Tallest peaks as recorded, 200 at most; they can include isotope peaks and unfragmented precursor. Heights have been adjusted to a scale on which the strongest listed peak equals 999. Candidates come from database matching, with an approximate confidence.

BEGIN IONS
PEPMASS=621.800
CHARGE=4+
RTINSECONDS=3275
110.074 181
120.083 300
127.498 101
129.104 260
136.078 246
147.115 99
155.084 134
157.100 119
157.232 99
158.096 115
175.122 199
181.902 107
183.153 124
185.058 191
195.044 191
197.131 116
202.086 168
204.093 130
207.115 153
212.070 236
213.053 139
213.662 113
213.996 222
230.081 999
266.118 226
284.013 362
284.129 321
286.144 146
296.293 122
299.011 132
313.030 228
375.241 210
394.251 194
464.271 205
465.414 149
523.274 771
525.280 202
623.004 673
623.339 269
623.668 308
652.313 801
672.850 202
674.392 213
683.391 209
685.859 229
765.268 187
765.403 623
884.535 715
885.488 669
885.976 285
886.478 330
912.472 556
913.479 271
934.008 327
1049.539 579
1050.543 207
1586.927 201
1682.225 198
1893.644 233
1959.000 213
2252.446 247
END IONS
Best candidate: (ac)-DNVC(cam)SPGGATIHALHFLESGGFR (tentative, 60%)
Peak assignments:
652.313,y6
523.274,y5
765.403,y7
1049.539,y9
912.472,y8
934.008,y18²⁺
120.083,Imm-F
913.479,y8 isotope
685.859,y12²⁺
1050.543,y9 isotope
175.122,y1
110.074,Imm-H
158.096,y1-NH3

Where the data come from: Sample origin: Homo sapiens. Digestion enzyme: trypsin. The technique used to fragment the peptides was HCD.